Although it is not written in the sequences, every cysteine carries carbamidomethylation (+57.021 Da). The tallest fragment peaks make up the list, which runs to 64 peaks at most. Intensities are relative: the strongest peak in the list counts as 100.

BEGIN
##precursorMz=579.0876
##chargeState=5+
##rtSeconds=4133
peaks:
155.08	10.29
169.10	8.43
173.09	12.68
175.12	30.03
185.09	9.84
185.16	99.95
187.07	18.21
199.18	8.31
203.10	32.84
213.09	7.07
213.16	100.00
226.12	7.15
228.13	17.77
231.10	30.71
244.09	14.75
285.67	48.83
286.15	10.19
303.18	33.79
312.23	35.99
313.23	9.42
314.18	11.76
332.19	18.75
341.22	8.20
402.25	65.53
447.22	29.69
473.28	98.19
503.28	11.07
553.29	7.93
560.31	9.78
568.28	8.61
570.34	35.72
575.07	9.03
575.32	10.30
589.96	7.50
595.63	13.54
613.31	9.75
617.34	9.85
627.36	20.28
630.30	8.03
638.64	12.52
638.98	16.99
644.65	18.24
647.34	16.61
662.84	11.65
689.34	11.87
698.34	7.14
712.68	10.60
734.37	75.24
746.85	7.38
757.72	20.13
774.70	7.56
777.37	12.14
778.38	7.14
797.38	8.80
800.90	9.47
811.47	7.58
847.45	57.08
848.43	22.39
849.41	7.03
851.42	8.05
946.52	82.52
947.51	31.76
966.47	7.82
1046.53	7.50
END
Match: TEEGKIYQRPFGGHTTEFGEGPAVQR
Probability: 90%
Elemental formula: C127H191N37O41
Error: +0.6 ppm
Bond coverage: 12 of 25
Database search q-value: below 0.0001
Source protein: Succinate dehydrogenase flavoprotein subunit (sdhA, Q5LXE8)
What each peak is: 175.12: y1+, 303.18: y2+, 402.25: y3+, 473.28: y4+, 570.34: y5+, 285.67: y5++, 627.36: y6+, 314.18: y6++, 231.10: b2+, 553.29: b9++, 800.90: b14++, 851.42: b15++, 966.47: b17++, 644.65: b17+++, 712.68: b19+++, 774.70: b21+++, 286.15: y2-NH3+, 213.09: b2-H2O+, 203.10: a2+, 226.12: internal-GPA, 244.09: internal-GEG

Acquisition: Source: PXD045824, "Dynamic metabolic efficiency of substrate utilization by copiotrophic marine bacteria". Organisms in this study: Alteromonas macleodii and Ruegeria pomeroyi DSS-3. The sample: strain: DSS-3; material: cells; medium: glucose + acetate. enzyme=trypsin. Data acquired on Orbitrap Fusion.